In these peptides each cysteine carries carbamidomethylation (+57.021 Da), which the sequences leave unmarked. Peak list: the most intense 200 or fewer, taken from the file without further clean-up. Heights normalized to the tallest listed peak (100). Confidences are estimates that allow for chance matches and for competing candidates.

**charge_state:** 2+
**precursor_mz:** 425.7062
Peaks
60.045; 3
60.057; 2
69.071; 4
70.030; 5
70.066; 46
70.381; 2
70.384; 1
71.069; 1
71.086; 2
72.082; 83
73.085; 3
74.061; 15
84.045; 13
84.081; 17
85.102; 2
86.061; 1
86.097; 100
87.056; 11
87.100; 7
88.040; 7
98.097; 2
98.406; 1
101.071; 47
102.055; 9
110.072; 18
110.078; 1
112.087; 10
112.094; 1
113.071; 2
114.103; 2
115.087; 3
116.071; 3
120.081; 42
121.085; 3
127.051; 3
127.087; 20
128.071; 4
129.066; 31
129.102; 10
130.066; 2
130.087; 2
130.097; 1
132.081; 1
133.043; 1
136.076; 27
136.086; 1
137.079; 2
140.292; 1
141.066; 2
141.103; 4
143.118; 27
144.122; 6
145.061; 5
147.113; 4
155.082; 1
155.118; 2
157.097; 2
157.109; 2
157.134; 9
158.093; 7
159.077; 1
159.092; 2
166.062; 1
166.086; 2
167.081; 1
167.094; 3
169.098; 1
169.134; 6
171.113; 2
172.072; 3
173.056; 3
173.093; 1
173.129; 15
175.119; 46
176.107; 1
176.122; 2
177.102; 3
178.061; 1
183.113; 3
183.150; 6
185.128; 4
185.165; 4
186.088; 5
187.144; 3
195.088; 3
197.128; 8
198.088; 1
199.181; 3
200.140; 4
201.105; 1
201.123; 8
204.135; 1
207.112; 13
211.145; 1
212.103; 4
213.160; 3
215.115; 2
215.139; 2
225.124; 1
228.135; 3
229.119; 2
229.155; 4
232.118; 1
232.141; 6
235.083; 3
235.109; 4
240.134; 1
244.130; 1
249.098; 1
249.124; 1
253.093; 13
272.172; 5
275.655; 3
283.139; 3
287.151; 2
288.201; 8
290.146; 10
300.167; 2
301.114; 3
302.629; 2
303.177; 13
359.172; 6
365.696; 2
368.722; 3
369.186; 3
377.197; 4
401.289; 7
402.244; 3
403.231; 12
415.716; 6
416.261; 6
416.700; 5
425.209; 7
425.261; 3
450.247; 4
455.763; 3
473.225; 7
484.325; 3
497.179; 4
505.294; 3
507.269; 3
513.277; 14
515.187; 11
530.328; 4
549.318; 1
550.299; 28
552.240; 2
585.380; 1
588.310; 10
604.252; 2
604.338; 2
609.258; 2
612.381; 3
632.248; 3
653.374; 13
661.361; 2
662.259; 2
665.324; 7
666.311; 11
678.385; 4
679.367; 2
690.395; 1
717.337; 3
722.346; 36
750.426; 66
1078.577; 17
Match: GAGDFIDR
Posterior probability: 99%
Alternative assignments: n/a
Mods: none; Calculated mass: 849.3981 Da; Error: -0.3 ppm; Bond coverage: 6 of 7; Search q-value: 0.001; Neutral mass: 849.398 Da
Ions assigned: 86.097: immonium L/I; 87.100: immonium L/I iso1; 88.040: immonium D; 101.071: a2; 112.087: immonium R-NH3; 120.081: immonium F; 121.085: immonium F iso1; 129.066: b2; 157.109: y1-H2O; 158.093: a3; 175.119: y1; 176.122: y1 iso1; 186.088: b3; 275.655: y4 2+; 290.146: y2; 301.114: b4; 403.231: y3; 416.700: precursor-H2O 2+; 550.299: y4; 665.324: y5; 722.346: y6

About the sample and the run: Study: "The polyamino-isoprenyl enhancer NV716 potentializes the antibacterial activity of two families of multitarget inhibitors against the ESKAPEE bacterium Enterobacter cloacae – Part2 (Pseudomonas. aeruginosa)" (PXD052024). The sample originates from Pseudomonas aeruginosa BWHPSA046. Conditions of this sample: strain: PAO1; material: total cell lysate; extract: streptavidin enrichment of desthiobiotin-clicked proteins. The proteins underwent trypsin digestion. Analysis was carried out on Q Exactive Plus. The peak lists were processed by MaxQuant, which moves fragments of known charge to their 1+ m/z.